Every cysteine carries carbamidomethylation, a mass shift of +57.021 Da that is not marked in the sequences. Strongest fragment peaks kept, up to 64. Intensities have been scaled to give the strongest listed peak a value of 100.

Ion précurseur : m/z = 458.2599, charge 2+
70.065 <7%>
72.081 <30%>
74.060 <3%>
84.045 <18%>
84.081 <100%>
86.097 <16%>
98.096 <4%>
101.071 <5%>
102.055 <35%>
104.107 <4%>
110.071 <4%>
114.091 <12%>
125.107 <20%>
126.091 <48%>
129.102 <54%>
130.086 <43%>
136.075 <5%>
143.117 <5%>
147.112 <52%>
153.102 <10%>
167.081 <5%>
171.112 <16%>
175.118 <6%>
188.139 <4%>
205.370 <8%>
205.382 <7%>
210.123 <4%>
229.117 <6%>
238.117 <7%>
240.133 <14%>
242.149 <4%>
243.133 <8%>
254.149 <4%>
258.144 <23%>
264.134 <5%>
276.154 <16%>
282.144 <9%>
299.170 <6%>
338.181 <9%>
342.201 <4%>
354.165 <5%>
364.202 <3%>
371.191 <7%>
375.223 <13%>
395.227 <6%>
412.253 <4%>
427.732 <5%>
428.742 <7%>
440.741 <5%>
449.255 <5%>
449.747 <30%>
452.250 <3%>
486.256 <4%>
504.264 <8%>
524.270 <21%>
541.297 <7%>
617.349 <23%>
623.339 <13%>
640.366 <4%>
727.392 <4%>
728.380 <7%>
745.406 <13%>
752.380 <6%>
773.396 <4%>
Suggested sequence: [Acetyl]-KQLEVEK (high, 90%)
PTMs: acetylation on the N-terminus; Precursor mass error: -2.2 ppm; Matched intensity: 74%; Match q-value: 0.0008; From protein: Myosin-6 (Myh6, Q02566); Taxon: Mus musculus; Precursor neutral mass: 914.505 Da; Residues whose order the peaks leave open: none
Annotation:
70.065 <7%> none
72.081 <30%> V immonium
74.060 <3%> none
84.045 <18%> E-H2O immonium
84.081 <100%> K-NH3 immonium
86.097 <16%> L/I immonium
98.096 <4%> none
101.071 <5%> Q immonium
102.055 <35%> E immonium
104.107 <4%> none
110.071 <4%> none
114.091 <12%> none
125.107 <20%> none
126.091 <48%> none
129.102 <54%> y1-H2O
130.086 <43%> y1-NH3
136.075 <5%> none
143.117 <5%> a1
147.112 <52%> y1
153.102 <10%> none
167.081 <5%> none
171.112 <16%> b1
175.118 <6%> none
188.139 <4%> none
205.370 <8%> none
205.382 <7%> none
210.123 <4%> none
229.117 <6%> internal-EV
238.117 <7%> none
240.133 <14%> none
242.149 <4%> internal-QL
243.133 <8%> internal-LE
254.149 <4%> none
258.144 <23%> y2-H2O
264.134 <5%> none
276.154 <16%> y2
282.144 <9%> b2-NH3
299.170 <6%> b2
338.181 <9%> none
342.201 <4%> internal-LEV
354.165 <5%> none
364.202 <3%> y6-H2O²⁺
371.191 <7%> internal-QLE
375.223 <13%> y3
395.227 <6%> b3-NH3
412.253 <4%> b3
427.732 <5%> none
428.742 <7%> none
440.741 <5%> none
449.255 <5%> p-H2O²⁺
449.747 <30%> p-NH3²⁺
452.250 <3%> none
486.256 <4%> y4-H2O
504.264 <8%> y4
524.270 <21%> b4-NH3
541.297 <7%> b4
617.349 <23%> y5
623.339 <13%> b5-NH3
640.366 <4%> b5
727.392 <4%> y6-H2O
728.380 <7%> y6-NH3
745.406 <13%> y6
752.380 <6%> b6-NH3
773.396 <4%> none

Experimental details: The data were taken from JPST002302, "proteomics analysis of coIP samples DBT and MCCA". In terms of species, the sample is from Mus musculus. Conditions of this sample: genotype: wild type; treatment: anti-MCCA antibody pull-down. Digestion protease: trypsin. Instrument: Q Exactive; fragmentation: HCD.